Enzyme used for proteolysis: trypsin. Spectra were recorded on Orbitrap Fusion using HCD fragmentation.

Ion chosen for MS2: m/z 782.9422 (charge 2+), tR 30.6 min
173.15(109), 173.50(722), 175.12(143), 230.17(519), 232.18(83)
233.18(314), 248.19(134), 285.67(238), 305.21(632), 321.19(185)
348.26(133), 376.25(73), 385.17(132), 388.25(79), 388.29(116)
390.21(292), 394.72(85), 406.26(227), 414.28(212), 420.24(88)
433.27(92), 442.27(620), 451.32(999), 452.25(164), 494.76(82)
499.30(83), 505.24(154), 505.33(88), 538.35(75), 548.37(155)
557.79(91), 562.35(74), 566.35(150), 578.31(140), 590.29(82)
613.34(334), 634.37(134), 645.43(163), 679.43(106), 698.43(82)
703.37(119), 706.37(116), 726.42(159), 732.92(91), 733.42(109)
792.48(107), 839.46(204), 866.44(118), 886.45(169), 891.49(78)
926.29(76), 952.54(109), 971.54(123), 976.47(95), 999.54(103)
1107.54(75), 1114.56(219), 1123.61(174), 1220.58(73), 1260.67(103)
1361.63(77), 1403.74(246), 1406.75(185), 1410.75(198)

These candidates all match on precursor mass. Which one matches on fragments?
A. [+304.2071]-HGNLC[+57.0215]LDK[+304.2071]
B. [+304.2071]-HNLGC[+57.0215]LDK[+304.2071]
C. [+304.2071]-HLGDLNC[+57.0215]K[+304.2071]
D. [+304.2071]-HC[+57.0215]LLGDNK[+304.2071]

Answer A: [+304.2071]-HGNLC[+57.0215]LDK[+304.2071]. Matched b and y ion counts: 14 for A, 12 for B, 5 for C and 5 for D.

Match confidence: 99%
Interpreted peaks:
| m/z | ion |
|---|---|
| 305.21 | intact tag |
| 414.28 | a1 |
| 442.27 | b1 |
| 451.32 | y1 |
| 499.30 | b2 |
| 557.79 | b7++ |
| 566.35 | y2 |
| 613.34 | b3 |
| 679.43 | y3 |
| 698.43 | a4 |
| 726.42 | b4 |
| 839.46 | y4 |
| 886.45 | b5 |
| 952.54 | y5 |
| 971.54 | a6 |
| 999.54 | b6 |
| 1114.56 | b7 |
| 1123.61 | y7 |